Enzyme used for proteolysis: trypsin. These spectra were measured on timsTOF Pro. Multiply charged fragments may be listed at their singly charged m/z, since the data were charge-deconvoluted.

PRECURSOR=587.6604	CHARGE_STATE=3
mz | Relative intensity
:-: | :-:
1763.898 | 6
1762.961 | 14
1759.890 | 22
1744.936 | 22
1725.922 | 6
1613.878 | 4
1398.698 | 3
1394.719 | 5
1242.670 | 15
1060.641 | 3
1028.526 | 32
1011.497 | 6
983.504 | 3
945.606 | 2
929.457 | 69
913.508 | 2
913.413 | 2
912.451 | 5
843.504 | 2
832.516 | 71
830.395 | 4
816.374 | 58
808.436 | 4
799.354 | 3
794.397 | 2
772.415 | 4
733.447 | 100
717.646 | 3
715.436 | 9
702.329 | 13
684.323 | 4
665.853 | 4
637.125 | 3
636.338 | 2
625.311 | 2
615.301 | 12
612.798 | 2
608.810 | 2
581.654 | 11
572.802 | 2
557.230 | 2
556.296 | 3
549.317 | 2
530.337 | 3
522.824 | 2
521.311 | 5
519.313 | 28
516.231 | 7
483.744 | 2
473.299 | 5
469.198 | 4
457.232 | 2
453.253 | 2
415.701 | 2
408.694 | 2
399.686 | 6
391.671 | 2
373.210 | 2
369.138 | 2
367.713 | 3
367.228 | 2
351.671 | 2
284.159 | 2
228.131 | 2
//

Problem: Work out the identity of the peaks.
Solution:
ion	m/z
y5	519.313
y6 +K[hydroxyisobutyryl]	733.447
y6 2+	367.228
y7 +V	832.516
y8 +L	945.606
y8 2+	473.299
b4	516.231
b5 +V	615.301
b6 +S	702.329
b6 2+	351.671
b7 +N	816.374
b7 2+	408.694
b8 +L	929.457
b9 +V	1028.526
b10 +K[hydroxyisobutyryl]	1242.670
b13 2+ +STL	772.415
y6-H2O	715.436
y14-NH3 2+	808.436
b6-H2O	684.323
b7-NH3	799.354
b7-H2O 2+	399.686
b9-NH3	1011.497
p-H2O 3+	581.654
STLA internal	373.210

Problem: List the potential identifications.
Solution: KEEEVSNLVK[hydroxyisobutyryl]STLAK, probable, 90%

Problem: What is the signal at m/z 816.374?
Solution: You are looking at b7 at m/z 816.374, which corresponds to the first 7 residues (KEEEVSN), charge 1+.